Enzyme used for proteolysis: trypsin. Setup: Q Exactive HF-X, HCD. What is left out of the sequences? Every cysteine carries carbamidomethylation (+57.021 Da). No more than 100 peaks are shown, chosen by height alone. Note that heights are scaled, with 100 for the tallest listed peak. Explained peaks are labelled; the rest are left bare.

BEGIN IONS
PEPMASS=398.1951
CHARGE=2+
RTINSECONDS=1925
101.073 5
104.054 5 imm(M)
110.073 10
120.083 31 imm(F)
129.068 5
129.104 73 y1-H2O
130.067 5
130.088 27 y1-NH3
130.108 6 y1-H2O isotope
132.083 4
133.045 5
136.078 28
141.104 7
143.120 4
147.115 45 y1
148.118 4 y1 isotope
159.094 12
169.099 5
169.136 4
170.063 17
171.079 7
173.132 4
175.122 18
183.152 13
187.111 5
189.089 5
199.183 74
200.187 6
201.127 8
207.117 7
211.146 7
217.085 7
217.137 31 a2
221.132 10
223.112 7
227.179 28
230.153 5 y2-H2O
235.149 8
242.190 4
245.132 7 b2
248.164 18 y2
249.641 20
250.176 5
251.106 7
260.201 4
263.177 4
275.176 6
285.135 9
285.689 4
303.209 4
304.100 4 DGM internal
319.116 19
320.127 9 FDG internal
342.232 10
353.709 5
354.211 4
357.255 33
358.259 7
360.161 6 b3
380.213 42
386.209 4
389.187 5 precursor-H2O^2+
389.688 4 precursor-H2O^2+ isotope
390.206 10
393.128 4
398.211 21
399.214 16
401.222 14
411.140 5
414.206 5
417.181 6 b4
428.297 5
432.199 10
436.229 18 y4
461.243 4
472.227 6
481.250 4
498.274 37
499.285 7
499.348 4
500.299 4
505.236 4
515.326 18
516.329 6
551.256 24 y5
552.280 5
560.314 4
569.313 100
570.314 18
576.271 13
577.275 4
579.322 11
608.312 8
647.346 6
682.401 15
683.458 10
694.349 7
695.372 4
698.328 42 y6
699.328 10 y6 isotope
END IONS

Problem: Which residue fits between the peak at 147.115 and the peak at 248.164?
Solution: The gap is 101.049, which matches threonine (T), residue mass 101.048.

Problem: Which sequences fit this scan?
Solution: PFDGMTK - 0.99

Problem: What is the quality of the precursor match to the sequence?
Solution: Compared with the calculated m/z (398.1889), the error amounts to +15.5 ppm.

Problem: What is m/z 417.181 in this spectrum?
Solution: Peak m/z 417.181 -> b4: the first 4 residues (PFDG), charge 1+.